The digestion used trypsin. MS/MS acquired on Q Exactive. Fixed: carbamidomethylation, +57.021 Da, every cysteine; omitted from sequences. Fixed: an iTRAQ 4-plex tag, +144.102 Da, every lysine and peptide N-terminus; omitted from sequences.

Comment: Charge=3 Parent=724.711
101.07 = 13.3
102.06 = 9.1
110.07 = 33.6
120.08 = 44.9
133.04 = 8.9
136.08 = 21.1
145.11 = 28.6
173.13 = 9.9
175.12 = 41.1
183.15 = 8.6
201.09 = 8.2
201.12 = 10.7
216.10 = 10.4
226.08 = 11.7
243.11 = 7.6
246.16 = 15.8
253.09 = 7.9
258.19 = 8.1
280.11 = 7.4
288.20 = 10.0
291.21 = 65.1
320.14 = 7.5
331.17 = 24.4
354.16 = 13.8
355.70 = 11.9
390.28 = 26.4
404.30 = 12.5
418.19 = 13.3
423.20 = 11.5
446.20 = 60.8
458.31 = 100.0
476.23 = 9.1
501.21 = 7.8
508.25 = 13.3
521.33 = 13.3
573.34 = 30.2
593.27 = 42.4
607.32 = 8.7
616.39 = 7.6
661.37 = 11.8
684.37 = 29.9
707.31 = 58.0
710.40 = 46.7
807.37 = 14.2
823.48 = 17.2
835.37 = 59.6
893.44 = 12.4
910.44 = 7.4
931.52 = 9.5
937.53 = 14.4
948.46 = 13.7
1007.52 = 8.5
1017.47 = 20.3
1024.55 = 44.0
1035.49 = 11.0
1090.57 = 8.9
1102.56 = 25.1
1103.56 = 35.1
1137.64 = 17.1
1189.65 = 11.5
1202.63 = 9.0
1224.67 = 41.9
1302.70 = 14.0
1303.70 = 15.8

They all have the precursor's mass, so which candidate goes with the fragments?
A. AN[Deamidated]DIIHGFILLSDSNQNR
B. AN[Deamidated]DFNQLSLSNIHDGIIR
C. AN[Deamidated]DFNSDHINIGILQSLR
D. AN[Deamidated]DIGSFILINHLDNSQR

B fits best. Count of matched b and y ions: 3 for A, 18 for B, 6 for C and 5 for D.

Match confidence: 98%
Peak identities:
- 101.07: imm Q
- 110.07: imm H
- 120.08: imm F
- 145.11: cleaved tag
- 173.13: internal-LS-CO
- 175.12: y1
- 201.12: internal-LS
- 243.11: internal-NQ
- 253.09: internal-HD
- 288.20: y2
- 331.17: b2
- 355.70: y6^2
- 423.20: internal-IHDG
- 446.20: b3
- 458.31: y4
- 573.34: y5
- 593.27: b4
- 707.31: b5
- 710.40: y6
- 807.37: a6
- 823.48: y7
- 835.37: b6
- 937.53: y8
- 948.46: b7
- 1007.52: y9-NH3
- 1017.47: b8-H2O
- 1024.55: y9
- 1035.49: b8
- 1137.64: y10
- 1224.67: y11